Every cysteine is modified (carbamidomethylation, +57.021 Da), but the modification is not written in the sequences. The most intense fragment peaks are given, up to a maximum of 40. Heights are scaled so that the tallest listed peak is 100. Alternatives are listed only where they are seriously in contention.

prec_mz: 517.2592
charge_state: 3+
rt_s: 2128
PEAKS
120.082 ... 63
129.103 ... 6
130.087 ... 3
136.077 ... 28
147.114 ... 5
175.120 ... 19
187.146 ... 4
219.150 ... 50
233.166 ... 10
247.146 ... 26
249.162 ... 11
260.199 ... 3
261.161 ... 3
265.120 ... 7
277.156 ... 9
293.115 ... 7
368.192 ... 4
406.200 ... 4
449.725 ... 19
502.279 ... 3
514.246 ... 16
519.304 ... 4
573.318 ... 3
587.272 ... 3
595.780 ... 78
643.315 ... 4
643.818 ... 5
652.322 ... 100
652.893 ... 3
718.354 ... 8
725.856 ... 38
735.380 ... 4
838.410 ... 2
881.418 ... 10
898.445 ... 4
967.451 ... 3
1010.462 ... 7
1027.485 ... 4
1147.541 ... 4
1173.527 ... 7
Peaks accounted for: {"175.120": "y1", "519.304": "y4", "735.380": "y6", "368.192": "y6^2+", "898.445": "y7", "449.725": "y7^2+", "1027.485": "y8", "514.246": "y8^2+", "595.780": "y9^2+", "652.322": "y10^2+", "725.856": "y11^2+", "247.146": "b2", "502.279": "y4-17", "718.354": "y6-17", "881.418": "y7-17", "1010.462": "y8-17", "1173.527": "y9-17", "587.272": "y9-17^2+", "643.315": "y10-18^2+", "219.150": "a2", "233.166": "FI-28 internal", "249.162": "IY-28 internal", "261.161": "FI internal", "265.120": "YE-28 internal", "277.156": "IY internal", "293.115": "YE internal", "406.200": "IYE internal", "120.082": "F immonium", "136.077": "Y immonium", "643.818": "y10-18^2+ isotope"}
Top candidate: VFIYEYSETSRR
Confidence: very high
Elemental formula: C70H104N18O22
Monoisotopic mass: 1548.7573 Da
Bond coverage: 8 of 11
Protein's organism: Trichoplusia ni
Order not fixed by the main ion series: S7-E8, T9-R11

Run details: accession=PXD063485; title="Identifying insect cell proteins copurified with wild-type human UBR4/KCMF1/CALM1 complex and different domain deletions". Taxonomy: Trichoplusia ni. Sample conditions: strain: High Five cells; material: purified recombinant human UBR4/KCMF1/CALM1 complex with copurified insect proteins; extract: HisTrap affinity and size-exclusion purification. Proteolytic enzyme: trypsin. Mass spectrometer Orbitrap Exploris 480, fragmentation HCD.